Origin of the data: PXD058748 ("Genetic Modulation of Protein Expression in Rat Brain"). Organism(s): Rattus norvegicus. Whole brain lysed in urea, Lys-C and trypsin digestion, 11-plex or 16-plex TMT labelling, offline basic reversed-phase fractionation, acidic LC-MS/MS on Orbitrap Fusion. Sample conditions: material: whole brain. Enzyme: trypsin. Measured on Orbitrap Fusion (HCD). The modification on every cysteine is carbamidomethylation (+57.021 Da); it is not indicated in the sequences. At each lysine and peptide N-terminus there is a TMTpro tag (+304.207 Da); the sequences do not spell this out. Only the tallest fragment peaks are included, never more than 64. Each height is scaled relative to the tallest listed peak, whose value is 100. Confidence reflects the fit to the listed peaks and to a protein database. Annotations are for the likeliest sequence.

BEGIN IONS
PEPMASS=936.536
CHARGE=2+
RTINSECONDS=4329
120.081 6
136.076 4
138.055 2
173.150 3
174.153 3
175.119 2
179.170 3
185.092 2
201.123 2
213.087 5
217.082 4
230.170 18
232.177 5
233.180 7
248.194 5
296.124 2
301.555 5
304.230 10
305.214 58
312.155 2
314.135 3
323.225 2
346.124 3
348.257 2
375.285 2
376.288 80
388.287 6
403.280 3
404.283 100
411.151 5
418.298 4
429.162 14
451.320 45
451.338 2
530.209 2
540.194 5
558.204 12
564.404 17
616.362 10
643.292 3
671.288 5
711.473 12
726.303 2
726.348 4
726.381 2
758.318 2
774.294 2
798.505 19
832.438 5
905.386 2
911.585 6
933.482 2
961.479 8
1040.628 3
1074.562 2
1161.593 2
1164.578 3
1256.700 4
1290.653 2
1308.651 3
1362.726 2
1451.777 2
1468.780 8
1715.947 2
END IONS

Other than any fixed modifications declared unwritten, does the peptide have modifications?
No, there is none to report.

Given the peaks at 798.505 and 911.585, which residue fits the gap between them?
The residue mass of leucine or isoleucine (L/I) is 113.084, which matches the gap of 113.080.

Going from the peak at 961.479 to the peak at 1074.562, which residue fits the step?
Observed 113.083, residue mass 113.084, matched to leucine or isoleucine (L/I).

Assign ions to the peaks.
451.320  y1
564.404  y2
711.473  y3
798.505  y4
911.585  y5
1040.628  y6
1256.700  y8
1468.780  y10
404.283  b1
616.362  b3
832.438  b5
961.479  b6
1074.562  b7
1161.593  b8
1308.651  b9
726.381  y10-NH3++
1290.653  b9-H2O
376.288  a1
933.482  a6
185.092  internal PD-CO
201.123  internal IS
213.087  internal PD
217.082  internal DT
296.124  internal PDT-H2O
314.135  internal PDT
346.124  internal TDE
429.162  internal PDTD
558.204  internal PDTDE
671.288  internal PDTDEI
120.081  immonium F
305.214  cleaved tag

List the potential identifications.
1. VPDTDEISFLK (high)